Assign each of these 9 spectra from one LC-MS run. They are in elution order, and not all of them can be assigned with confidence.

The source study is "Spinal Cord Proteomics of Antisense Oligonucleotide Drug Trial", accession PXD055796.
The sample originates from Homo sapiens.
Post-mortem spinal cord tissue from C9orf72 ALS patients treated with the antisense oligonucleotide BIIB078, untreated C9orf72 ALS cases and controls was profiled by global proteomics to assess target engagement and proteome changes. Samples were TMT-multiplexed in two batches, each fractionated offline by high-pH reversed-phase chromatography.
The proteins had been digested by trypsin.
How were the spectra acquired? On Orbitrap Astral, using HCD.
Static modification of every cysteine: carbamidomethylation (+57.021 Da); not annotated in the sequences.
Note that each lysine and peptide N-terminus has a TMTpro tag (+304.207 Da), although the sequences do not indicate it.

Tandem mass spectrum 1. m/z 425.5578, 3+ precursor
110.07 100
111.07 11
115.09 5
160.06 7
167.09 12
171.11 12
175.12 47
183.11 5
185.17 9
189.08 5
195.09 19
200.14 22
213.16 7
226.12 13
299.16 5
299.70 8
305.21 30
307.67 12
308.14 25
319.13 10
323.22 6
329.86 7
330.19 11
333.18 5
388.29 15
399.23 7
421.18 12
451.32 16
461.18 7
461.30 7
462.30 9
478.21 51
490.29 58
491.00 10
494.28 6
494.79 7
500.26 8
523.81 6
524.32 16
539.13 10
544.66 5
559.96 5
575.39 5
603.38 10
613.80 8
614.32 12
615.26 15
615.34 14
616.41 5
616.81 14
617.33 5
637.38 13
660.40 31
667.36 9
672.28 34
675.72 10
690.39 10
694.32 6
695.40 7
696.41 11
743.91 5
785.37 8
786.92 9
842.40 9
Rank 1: GAGLGHGMDR, 0.99
Termini: one end was not made by the enzyme
Explained peaks:
110.07 100 imm(H)
111.07 11 unassigned
115.09 5 unassigned
160.06 7 unassigned
167.09 12 int(GH-CO)
171.11 12 int(GL)
175.12 47 y(1)
183.11 5 unassigned
185.17 9 unassigned
189.08 5 unassigned
195.09 19 int(GH)
200.14 22 unassigned
213.16 7 unassigned
226.12 13 unassigned
299.16 5 unassigned
299.70 8 unassigned
305.21 30 intact tag
307.67 12 unassigned
308.14 25 y(5)^2
319.13 10 unassigned
323.22 6 unassigned
329.86 7 unassigned
330.19 11 unassigned
333.18 5 unassigned
388.29 15 unassigned
399.23 7 b(6)^2
421.18 12 y(3)
451.32 16 unassigned
461.18 7 y(4)-NH3
461.30 7 unassigned
462.30 9 a(3)
478.21 51 y(4)
490.29 58 b(3)
491.00 10 unassigned
494.28 6 unassigned
494.79 7 unassigned
500.26 8 unassigned
523.81 6 unassigned
524.32 16 unassigned
539.13 10 unassigned
544.66 5 unassigned
559.96 5 unassigned
575.39 5 a(4)
603.38 10 b(4)
613.80 8 unassigned
614.32 12 unassigned
615.26 15 y(5)
615.34 14 unassigned
616.41 5 unassigned
616.81 14 unassigned
617.33 5 unassigned
637.38 13 unassigned
660.40 31 b(5)
667.36 9 unassigned
672.28 34 y(6)
675.72 10 unassigned
690.39 10 unassigned
694.32 6 unassigned
695.40 7 unassigned
696.41 11 unassigned
743.91 5 unassigned
785.37 8 y(7)
786.92 9 unassigned
842.40 9 y(8)

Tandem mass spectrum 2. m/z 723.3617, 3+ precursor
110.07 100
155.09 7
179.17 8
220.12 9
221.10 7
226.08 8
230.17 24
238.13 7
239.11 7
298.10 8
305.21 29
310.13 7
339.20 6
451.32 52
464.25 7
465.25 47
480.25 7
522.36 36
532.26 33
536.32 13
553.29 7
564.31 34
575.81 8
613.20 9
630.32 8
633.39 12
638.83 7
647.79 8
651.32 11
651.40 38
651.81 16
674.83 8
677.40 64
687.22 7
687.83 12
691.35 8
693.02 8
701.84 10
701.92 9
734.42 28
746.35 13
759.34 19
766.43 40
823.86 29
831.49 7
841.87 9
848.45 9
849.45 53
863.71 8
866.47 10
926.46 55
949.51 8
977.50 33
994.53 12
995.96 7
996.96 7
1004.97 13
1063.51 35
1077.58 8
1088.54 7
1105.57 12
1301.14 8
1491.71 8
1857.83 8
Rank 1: CVLGDQQHCDEAK, 0.99
Termini: one end was not made by the enzyme
Explained peaks:
110.07 100 imm(H)
155.09 7 unassigned
179.17 8 unassigned
220.12 9 unassigned
221.10 7 unassigned
226.08 8 unassigned
230.17 24 unassigned
238.13 7 unassigned
239.11 7 unassigned
298.10 8 int(HC)
305.21 29 intact tag
310.13 7 unassigned
339.20 6 unassigned
451.32 52 y(1)
464.25 7 unassigned
465.25 47 b(1)
480.25 7 unassigned
522.36 36 y(2)
532.26 33 y(6)^2
536.32 13 a(2)
553.29 7 unassigned
564.31 34 b(2)
575.81 8 unassigned
613.20 9 unassigned
630.32 8 unassigned
633.39 12 y(3)-H2O
638.83 7 unassigned
647.79 8 unassigned
651.32 11 y(8)-H2O^2
651.40 38 y(3)
651.81 16 y(8)-NH3^2
674.83 8 unassigned
677.40 64 b(3)
687.22 7 unassigned
687.83 12 unassigned
691.35 8 unassigned
693.02 8 unassigned
701.84 10 unassigned
701.92 9 unassigned
734.42 28 b(4)
746.35 13 y(10)^2
759.34 19 b(10)^2
766.43 40 y(4)
823.86 29 b(11)^2
831.49 7 unassigned
841.87 9 unassigned
848.45 9 unassigned
849.45 53 b(5)
863.71 8 unassigned
866.47 10 unassigned
926.46 55 y(5)
949.51 8 a(6)
977.50 33 b(6)
994.53 12 unassigned
995.96 7 unassigned
996.96 7 unassigned
1004.97 13 unassigned
1063.51 35 y(6)
1077.58 8 unassigned
1088.54 7 b(7)-NH3
1105.57 12 b(7)
1301.14 8 unassigned
1491.71 8 unassigned
1857.83 8 unassigned

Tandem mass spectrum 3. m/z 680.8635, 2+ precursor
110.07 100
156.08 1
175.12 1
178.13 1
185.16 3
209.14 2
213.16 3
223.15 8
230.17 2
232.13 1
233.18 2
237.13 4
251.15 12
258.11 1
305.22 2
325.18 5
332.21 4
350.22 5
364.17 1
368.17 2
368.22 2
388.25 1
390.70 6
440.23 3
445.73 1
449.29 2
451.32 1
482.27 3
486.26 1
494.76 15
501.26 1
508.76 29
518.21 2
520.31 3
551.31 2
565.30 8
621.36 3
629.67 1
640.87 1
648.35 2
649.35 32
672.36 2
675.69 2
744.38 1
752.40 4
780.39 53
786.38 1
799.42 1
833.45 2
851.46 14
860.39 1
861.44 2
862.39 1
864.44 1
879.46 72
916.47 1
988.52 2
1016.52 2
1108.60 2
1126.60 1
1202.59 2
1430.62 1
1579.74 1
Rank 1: SQEMVHLVN, 0.98
Termini: one end was not made by the enzyme
Explained peaks:
110.07 100 imm(H)
156.08 1 unassigned
175.12 1 unassigned
178.13 1 unassigned
185.16 3 int(LV-CO)
209.14 2 int(VH-CO)
213.16 3 int(LV)
223.15 8 int(HL-CO)
230.17 2 unassigned
232.13 1 y(2)
233.18 2 unassigned
237.13 4 int(VH)
251.15 12 int(HL)
258.11 1 int(QE)
305.22 2 intact tag
325.18 5 unassigned
332.21 4 unassigned
350.22 5 int(VHL)
364.17 1 unassigned
368.17 2 int(MVH)
368.22 2 unassigned
388.25 1 unassigned
390.70 6 unassigned
440.23 3 unassigned
445.73 1 unassigned
449.29 2 int(VHLV)
451.32 1 unassigned
482.27 3 y(4)
486.26 1 unassigned
494.76 15 unassigned
501.26 1 unassigned
508.76 29 b(6)^2
518.21 2 unassigned
520.31 3 b(2)
551.31 2 unassigned
565.30 8 b(7)^2
621.36 3 a(3)
629.67 1 unassigned
640.87 1 unassigned
648.35 2 unassigned
649.35 32 b(3)
672.36 2 p-NH3^2
675.69 2 unassigned
744.38 1 unassigned
752.40 4 a(4)
780.39 53 b(4)
786.38 1 unassigned
799.42 1 unassigned
833.45 2 unassigned
851.46 14 a(5)
860.39 1 unassigned
861.44 2 b(5)-H2O
862.39 1 unassigned
864.44 1 unassigned
879.46 72 b(5)
916.47 1 unassigned
988.52 2 a(6)
1016.52 2 b(6)
1108.60 2 unassigned
1126.60 1 unassigned
1202.59 2 unassigned
1430.62 1 unassigned
1579.74 1 unassigned

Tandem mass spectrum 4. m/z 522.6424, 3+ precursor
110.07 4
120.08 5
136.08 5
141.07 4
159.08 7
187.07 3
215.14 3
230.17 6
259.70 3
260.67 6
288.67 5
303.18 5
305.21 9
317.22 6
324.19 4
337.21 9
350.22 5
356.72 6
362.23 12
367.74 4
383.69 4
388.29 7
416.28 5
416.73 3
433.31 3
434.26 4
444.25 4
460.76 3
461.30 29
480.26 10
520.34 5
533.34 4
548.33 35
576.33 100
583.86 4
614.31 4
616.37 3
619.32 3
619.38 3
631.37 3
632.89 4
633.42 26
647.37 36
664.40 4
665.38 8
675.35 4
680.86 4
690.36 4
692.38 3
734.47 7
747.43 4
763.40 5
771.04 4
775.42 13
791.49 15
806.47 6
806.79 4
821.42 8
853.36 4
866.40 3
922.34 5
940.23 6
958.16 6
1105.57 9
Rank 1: GVDAQGTLS[-18.0106]K, 0.90
Explained peaks:
110.07 4 unassigned
120.08 5 unassigned
136.08 5 unassigned
141.07 4 int(GT-H2O)
159.08 7 int(GT)
187.07 3 int(DA)
215.14 3 int(TL)
230.17 6 unassigned
259.70 3 unassigned
260.67 6 y(2)^2
288.67 5 unassigned
303.18 5 unassigned
305.21 9 intact tag
317.22 6 y(3)^2
324.19 4 unassigned
337.21 9 unassigned
350.22 5 unassigned
356.72 6 unassigned
362.23 12 b(1)
367.74 4 y(4)^2
383.69 4 unassigned
388.29 7 unassigned
416.28 5 unassigned
416.73 3 unassigned
433.31 3 a(2)
434.26 4 unassigned
444.25 4 unassigned
460.76 3 unassigned
461.30 29 b(2)
480.26 10 unassigned
520.34 5 y(2)
533.34 4 unassigned
548.33 35 a(3)
576.33 100 b(3)
583.86 4 unassigned
614.31 4 unassigned
616.37 3 unassigned
619.32 3 unassigned
619.38 3 unassigned
631.37 3 unassigned
632.89 4 unassigned
633.42 26 y(3)
647.37 36 b(4)
664.40 4 unassigned
665.38 8 unassigned
675.35 4 unassigned
680.86 4 unassigned
690.36 4 unassigned
692.38 3 unassigned
734.47 7 y(4)
747.43 4 a(5)
763.40 5 unassigned
771.04 4 unassigned
775.42 13 b(5)
791.49 15 y(5)
806.47 6 unassigned
806.79 4 unassigned
821.42 8 unassigned
853.36 4 unassigned
866.40 3 unassigned
922.34 5 unassigned
940.23 6 unassigned
958.16 6 unassigned
1105.57 9 unassigned

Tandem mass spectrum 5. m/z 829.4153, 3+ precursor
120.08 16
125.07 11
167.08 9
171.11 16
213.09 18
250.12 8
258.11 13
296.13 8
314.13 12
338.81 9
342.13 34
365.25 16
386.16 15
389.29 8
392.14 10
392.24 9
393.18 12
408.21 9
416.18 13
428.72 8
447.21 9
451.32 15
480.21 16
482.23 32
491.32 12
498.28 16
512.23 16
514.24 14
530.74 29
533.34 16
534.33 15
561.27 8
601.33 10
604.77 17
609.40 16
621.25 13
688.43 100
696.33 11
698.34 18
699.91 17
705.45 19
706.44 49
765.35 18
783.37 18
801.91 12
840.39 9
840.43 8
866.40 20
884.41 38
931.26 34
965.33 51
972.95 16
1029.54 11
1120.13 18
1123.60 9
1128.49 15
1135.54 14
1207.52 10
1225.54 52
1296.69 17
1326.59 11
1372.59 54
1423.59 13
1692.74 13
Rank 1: not identified

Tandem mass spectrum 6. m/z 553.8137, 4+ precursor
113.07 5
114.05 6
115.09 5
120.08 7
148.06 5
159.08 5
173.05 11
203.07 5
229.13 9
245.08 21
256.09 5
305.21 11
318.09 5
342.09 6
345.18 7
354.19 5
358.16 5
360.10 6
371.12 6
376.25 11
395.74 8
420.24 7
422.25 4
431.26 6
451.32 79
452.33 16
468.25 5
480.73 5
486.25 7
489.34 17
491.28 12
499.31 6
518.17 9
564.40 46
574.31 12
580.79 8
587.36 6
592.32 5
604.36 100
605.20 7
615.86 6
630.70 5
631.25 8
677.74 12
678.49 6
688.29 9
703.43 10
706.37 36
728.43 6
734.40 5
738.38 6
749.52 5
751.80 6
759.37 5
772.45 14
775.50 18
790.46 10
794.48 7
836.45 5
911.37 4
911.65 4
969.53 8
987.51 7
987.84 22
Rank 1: ALDVSASDDEIAR[+0.9840]LK, 0.85
Explained peaks:
113.07 5 unassigned
114.05 6 unassigned
115.09 5 unassigned
120.08 7 unassigned
148.06 5 unassigned
159.08 5 int(SA)
173.05 11 unassigned
203.07 5 int(SD)
229.13 9 int(AR[+0.9840])
245.08 21 int(DE)
256.09 5 unassigned
305.21 11 intact tag
318.09 5 int(SDD)
342.09 6 int(DDE-H2O)
345.18 7 unassigned
354.19 5 unassigned
358.16 5 int(DEI)
360.10 6 int(DDE)
371.12 6 unassigned
376.25 11 b(1)
395.74 8 unassigned
420.24 7 unassigned
422.25 4 y(8)^3
431.26 6 unassigned
451.32 79 y(1)
452.33 16 unassigned
468.25 5 unassigned
480.73 5 unassigned
486.25 7 unassigned
489.34 17 b(2)
491.28 12 unassigned
499.31 6 unassigned
518.17 9 unassigned
564.40 46 y(2)
574.31 12 unassigned
580.79 8 unassigned
587.36 6 unassigned
592.32 5 unassigned
604.36 100 b(3)
605.20 7 unassigned
615.86 6 unassigned
630.70 5 unassigned
631.25 8 unassigned
677.74 12 unassigned
678.49 6 unassigned
688.29 9 unassigned
703.43 10 b(4)
706.37 36 unassigned
728.43 6 unassigned
734.40 5 unassigned
738.38 6 unassigned
749.52 5 unassigned
751.80 6 unassigned
759.37 5 unassigned
772.45 14 b(5)-H2O
775.50 18 y(4)-NH3
790.46 10 b(5)
794.48 7 unassigned
836.45 5 unassigned
911.37 4 unassigned
911.65 4 unassigned
969.53 8 unassigned
987.51 7 unassigned
987.84 22 unassigned

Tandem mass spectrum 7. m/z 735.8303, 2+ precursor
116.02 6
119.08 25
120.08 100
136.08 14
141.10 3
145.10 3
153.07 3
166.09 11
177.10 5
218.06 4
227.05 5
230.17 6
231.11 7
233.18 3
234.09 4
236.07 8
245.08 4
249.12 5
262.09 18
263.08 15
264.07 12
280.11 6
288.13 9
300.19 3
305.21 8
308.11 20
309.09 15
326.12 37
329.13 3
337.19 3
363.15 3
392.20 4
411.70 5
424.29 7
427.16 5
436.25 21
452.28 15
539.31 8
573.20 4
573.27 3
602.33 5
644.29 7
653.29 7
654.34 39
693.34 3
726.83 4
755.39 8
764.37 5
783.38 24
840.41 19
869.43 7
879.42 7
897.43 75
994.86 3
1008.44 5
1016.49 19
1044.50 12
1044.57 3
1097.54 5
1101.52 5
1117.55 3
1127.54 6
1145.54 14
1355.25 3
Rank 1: FSDEGGFTCF, 0.99
Termini: one end was not made by the enzyme
Explained peaks:
116.02 6 unassigned
119.08 25 unassigned
120.08 100 imm(F)
136.08 14 unassigned
141.10 3 unassigned
145.10 3 unassigned
153.07 3 unassigned
166.09 11 y(1)
177.10 5 unassigned
218.06 4 unassigned
227.05 5 unassigned
230.17 6 unassigned
231.11 7 int(FT-H2O)
233.18 3 unassigned
234.09 4 int(TC-CO)
236.07 8 unassigned
245.08 4 int(DE)
249.12 5 int(FT)
262.09 18 int(TC)
263.08 15 unassigned
264.07 12 unassigned
280.11 6 unassigned
288.13 9 unassigned
300.19 3 unassigned
305.21 8 intact tag
308.11 20 y(2)-H2O
309.09 15 unassigned
326.12 37 y(2)
329.13 3 unassigned
337.19 3 unassigned
363.15 3 unassigned
392.20 4 unassigned
411.70 5 unassigned
424.29 7 a(1)
427.16 5 y(3)
436.25 21 unassigned
452.28 15 b(1)
539.31 8 b(2)
573.20 4 unassigned
573.27 3 unassigned
602.33 5 unassigned
644.29 7 unassigned
653.29 7 unassigned
654.34 39 b(3)
693.34 3 unassigned
726.83 4 p-H2O^2
755.39 8 a(4)
764.37 5 unassigned
783.38 24 b(4)
840.41 19 b(5)
869.43 7 a(6)
879.42 7 b(6)-H2O
897.43 75 b(6)
994.86 3 unassigned
1008.44 5 unassigned
1016.49 19 a(7)
1044.50 12 b(7)
1044.57 3 unassigned
1097.54 5 unassigned
1101.52 5 unassigned
1117.55 3 a(8)
1127.54 6 b(8)-H2O
1145.54 14 b(8)
1355.25 3 unassigned

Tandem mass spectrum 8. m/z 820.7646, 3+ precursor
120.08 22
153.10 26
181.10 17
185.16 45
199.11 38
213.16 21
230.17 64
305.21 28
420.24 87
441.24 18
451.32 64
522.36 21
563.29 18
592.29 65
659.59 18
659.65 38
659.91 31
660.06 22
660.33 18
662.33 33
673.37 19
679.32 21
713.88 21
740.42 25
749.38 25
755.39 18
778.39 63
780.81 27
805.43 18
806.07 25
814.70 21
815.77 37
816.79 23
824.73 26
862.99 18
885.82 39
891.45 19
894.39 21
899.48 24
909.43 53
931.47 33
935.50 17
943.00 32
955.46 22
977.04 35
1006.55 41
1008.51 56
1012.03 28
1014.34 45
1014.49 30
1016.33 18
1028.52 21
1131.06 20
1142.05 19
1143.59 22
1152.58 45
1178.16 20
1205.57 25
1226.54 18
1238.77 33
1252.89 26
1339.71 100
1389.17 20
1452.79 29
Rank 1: DGDSVMVLPTIPEEEAK + a sodium ion in place of a proton (+21.982 Da) (site open), 0.90
Explained peaks:
120.08 22 unassigned
153.10 26 unassigned
181.10 17 unassigned
185.16 45 unassigned
199.11 38 unassigned
213.16 21 unassigned
230.17 64 unassigned
305.21 28 intact tag
420.24 87 b(1)
441.24 18 unassigned
451.32 64 y(1)
522.36 21 y(2)
563.29 18 unassigned
592.29 65 b(3)
659.59 18 unassigned
659.65 38 unassigned
659.91 31 unassigned
660.06 22 unassigned
660.33 18 unassigned
662.33 33 unassigned
673.37 19 y(3)
679.32 21 b(4)
713.88 21 unassigned
740.42 25 unassigned
749.38 25 unassigned
755.39 18 unassigned
778.39 63 b(5)
780.81 27 unassigned
805.43 18 unassigned
806.07 25 unassigned
814.70 21 unassigned
815.77 37 unassigned
816.79 23 unassigned
824.73 26 unassigned
862.99 18 unassigned
885.82 39 unassigned
891.45 19 unassigned
894.39 21 unassigned
899.48 24 unassigned
909.43 53 b(6)
931.47 33 y(5)
935.50 17 unassigned
943.00 32 unassigned
955.46 22 unassigned
977.04 35 unassigned
1006.55 41 unassigned
1008.51 56 b(7)
1012.03 28 y(16)-H2O^2
1014.34 45 unassigned
1014.49 30 unassigned
1016.33 18 unassigned
1028.52 21 y(6)
1131.06 20 unassigned
1142.05 19 unassigned
1143.59 22 unassigned
1152.58 45 unassigned
1178.16 20 unassigned
1205.57 25 unassigned
1226.54 18 unassigned
1238.77 33 unassigned
1252.89 26 unassigned
1339.71 100 y(9)
1389.17 20 unassigned
1452.79 29 y(10)

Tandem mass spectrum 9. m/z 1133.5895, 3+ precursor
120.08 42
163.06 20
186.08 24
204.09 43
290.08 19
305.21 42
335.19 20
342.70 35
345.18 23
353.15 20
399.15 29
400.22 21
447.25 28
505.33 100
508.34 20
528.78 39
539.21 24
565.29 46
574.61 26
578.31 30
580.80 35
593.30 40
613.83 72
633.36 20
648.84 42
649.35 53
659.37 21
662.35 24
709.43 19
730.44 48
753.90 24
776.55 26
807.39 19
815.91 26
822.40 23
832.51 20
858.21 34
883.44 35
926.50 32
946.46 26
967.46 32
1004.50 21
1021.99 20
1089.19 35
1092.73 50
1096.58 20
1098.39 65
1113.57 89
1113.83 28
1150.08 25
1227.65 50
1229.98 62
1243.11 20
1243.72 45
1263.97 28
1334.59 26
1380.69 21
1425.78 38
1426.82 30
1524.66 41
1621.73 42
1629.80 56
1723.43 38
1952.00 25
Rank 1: SIPQPDGEVVVTLEPCEGAETYVNGK isolated at M+2, 0.60
Explained peaks:
120.08 42 unassigned
163.06 20 unassigned
186.08 24 unassigned
204.09 43 unassigned
290.08 19 unassigned
305.21 42 intact tag
335.19 20 unassigned
342.70 35 unassigned
345.18 23 unassigned
353.15 20 unassigned
399.15 29 unassigned
400.22 21 unassigned
447.25 28 unassigned
505.33 100 b(2)
508.34 20 y(2)
528.78 39 unassigned
539.21 24 unassigned
565.29 46 unassigned
574.61 26 unassigned
578.31 30 unassigned
580.80 35 unassigned
593.30 40 unassigned
613.83 72 unassigned
633.36 20 unassigned
648.84 42 unassigned
649.35 53 unassigned
659.37 21 unassigned
662.35 24 unassigned
709.43 19 unassigned
730.44 48 b(4)
753.90 24 unassigned
776.55 26 unassigned
807.39 19 unassigned
815.91 26 unassigned
822.40 23 unassigned
832.51 20 unassigned
858.21 34 unassigned
883.44 35 unassigned
926.50 32 unassigned
946.46 26 unassigned
967.46 32 unassigned
1004.50 21 unassigned
1021.99 20 unassigned
1089.19 35 unassigned
1092.73 50 unassigned
1096.58 20 unassigned
1098.39 65 unassigned
1113.57 89 unassigned
1113.83 28 unassigned
1150.08 25 unassigned
1227.65 50 b(9)
1229.98 62 unassigned
1243.11 20 unassigned
1243.72 45 unassigned
1263.97 28 unassigned
1334.59 26 unassigned
1380.69 21 unassigned
1425.78 38 b(11)
1426.82 30 unassigned
1524.66 41 unassigned
1621.73 42 unassigned
1629.80 56 unassigned
1723.43 38 unassigned
1952.00 25 unassigned